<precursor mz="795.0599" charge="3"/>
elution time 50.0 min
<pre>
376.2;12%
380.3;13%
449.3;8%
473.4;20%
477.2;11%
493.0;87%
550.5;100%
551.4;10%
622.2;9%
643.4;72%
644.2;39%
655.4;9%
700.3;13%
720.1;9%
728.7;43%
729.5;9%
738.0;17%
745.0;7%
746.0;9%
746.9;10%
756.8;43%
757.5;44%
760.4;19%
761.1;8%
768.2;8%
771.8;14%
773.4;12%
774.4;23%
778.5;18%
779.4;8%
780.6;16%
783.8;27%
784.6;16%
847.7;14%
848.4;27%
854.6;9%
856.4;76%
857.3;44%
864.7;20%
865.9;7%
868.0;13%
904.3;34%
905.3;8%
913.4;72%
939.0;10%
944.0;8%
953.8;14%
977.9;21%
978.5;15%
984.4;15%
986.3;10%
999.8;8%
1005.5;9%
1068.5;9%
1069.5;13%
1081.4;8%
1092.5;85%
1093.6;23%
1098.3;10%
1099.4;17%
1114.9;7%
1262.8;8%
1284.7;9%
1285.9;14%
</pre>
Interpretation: TVNDELQANIWDPQHMDK(+229.16), probability 99%
Formula: C100[13C]4H160N27[15N]O34S; Calculated mass: 2382.1477 Da; Bond coverage: 10 of 17; Source protein: Protein EFR3 homolog B (EFR3B, Q9Y2G0)
Assigned peaks:
<pre>
376.2;12% y1
380.3;13% y4++
449.3;8% unknown
473.4;20% y2-H2O
477.2;11% unknown
493.0;87% y6++ or b9++
550.5;100% unknown
551.4;10% unknown
622.2;9% y3
643.4;72% unknown
644.2;39% unknown
655.4;9% unknown
700.3;13% b12++ or y9++
720.1;9% unknown
728.7;43% y16+++
729.5;9% unknown
738.0;17% unknown
745.0;7% unknown
746.0;9% unknown
746.9;10% unknown
756.8;43% y10++
757.5;44% unknown
760.4;19% unknown
761.1;8% unknown
768.2;8% unknown
771.8;14% unknown
773.4;12% unknown
774.4;23% unknown
778.5;18% unknown
779.4;8% unknown
780.6;16% unknown
783.8;27% unknown
784.6;16% unknown
847.7;14% unknown
848.4;27% unknown
854.6;9% unknown
856.4;76% y12++
857.3;44% unknown
864.7;20% unknown
865.9;7% unknown
868.0;13% unknown
904.3;34% unknown
905.3;8% unknown
913.4;72% y13++
939.0;10% unknown
944.0;8% unknown
953.8;14% unknown
977.9;21% y14++
978.5;15% unknown
984.4;15% y6
986.3;10% unknown
999.8;8% unknown
1005.5;9% unknown
1068.5;9% unknown
1069.5;13% unknown
1081.4;8% unknown
1092.5;85% y16++
1093.6;23% unknown
1098.3;10% unknown
1099.4;17% y7
1114.9;7% unknown
1262.8;8% unknown
1284.7;9% b11
1285.9;14% unknown
</pre>

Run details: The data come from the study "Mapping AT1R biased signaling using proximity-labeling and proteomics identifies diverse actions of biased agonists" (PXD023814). The sample material stems from Homo sapiens. The study maps proteins near the angiotensin II type 1 receptor (AT1R) after stimulation with six ligands of different bias (full agonist, partial agonist, G protein-biased and beta-arrestin-biased agonists) at 90 s, 10 min and 60 min, using APEX peroxidase proximity labeling in receptor-overexpressing cells. Biotinylated proteins were enriched and quantified by multiplexed TMT proteomics, with four independent experiments per time point. The peptides result from digestion with trypsin. The experiment used CID for fragmentation. The fragment scans are low resolution (about ±0.5 m/z).